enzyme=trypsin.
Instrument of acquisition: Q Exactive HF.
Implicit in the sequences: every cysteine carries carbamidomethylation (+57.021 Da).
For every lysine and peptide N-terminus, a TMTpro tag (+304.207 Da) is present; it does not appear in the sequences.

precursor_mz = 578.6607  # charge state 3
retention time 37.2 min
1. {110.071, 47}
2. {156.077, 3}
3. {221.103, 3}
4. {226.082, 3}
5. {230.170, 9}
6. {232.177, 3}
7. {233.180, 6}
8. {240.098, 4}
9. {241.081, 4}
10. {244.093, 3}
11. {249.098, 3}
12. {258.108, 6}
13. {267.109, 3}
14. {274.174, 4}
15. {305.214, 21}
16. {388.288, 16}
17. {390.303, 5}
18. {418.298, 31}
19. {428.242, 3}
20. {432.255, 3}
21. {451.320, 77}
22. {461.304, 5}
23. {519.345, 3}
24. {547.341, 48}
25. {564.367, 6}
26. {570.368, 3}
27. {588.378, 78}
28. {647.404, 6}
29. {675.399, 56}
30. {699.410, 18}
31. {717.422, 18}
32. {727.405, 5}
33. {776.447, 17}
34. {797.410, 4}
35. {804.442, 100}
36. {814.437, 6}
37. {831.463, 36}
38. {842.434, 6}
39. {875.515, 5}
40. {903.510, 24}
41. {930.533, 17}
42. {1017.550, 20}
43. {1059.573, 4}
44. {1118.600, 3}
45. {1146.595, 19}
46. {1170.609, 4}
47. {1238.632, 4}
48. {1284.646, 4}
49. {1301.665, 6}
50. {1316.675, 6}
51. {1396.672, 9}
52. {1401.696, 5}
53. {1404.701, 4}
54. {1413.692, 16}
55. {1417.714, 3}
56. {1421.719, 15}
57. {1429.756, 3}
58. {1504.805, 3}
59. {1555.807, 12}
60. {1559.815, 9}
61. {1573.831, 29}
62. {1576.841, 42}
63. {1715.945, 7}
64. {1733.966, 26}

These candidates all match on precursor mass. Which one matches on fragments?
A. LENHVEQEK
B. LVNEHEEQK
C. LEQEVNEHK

C (LEQEVNEHK). Matched b and y fragment ions: 4 for A, 3 for B and 14 for C.

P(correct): 0.99
Peak labels: imm(H) 110.071; NE-H2O internal 226.082; EQ-H2O internal 240.098; NE internal 244.093; EH-H2O internal 249.098; EQ internal 258.108; EH internal 267.109; cleaved tag 305.214; a(1) 390.303; b(1) 418.298; y(1) 451.320; a(2) 519.345; b(2) 547.341; y(2)-H2O 570.368; y(2) 588.378; a(3) 647.404; b(3) 675.399; y(3)-H2O 699.410; y(3) 717.422; a(4) 776.447; b(4) 804.442; y(4)-NH3 814.437; y(4) 831.463; a(5) 875.515; b(5) 903.510; y(5) 930.533; b(6) 1017.550; y(6) 1059.573; a(7) 1118.600; b(7) 1146.595; y(7)-NH3 1170.609; y(8) 1316.675; precursor 1733.966